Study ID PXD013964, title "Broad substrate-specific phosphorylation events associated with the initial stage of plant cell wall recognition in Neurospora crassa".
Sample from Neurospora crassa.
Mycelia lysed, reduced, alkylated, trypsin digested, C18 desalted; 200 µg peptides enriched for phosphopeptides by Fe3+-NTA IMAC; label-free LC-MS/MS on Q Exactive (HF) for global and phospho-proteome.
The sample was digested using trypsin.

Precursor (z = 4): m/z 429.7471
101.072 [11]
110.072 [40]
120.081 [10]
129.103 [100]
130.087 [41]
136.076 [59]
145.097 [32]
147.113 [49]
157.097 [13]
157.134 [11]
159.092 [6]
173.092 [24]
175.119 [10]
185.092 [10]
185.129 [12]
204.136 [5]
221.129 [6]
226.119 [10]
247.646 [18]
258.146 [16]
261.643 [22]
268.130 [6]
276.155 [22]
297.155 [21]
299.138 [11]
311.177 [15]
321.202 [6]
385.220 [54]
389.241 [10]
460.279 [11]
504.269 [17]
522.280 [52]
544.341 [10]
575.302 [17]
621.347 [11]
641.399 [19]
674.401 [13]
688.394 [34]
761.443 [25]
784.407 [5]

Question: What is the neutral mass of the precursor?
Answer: In daltons, 1714.959, from (m/z − 1.00728) × 4.

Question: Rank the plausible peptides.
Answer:
1) RLDHVYYKPAQVVK, probability 99%

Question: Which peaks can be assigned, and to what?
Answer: 101.072: imm(Q), 110.072: imm(H), 129.103: y1-H2O, 130.087: y1-NH3, 136.076: imm(Y), 147.113: y1, 261.643: b4++, 297.155: internal PAQ, 311.177: b5++, 321.202: y6++, 385.220: b3, 504.269: b4-H2O, 522.280: b4, 544.341: y5, 621.347: b5, 641.399: y6, 784.407: b6

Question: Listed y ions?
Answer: y1, y5 and y6.

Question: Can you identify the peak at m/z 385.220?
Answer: mz=385.220; ion=b3; description=the first 3 residues (RLD), charge 1+

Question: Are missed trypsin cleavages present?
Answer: 1 altogether: after R1.

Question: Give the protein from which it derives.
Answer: Eukaryotic translation initiation factor 3 subunit C (nip-1, Q7SBD4), residues 445 to 458.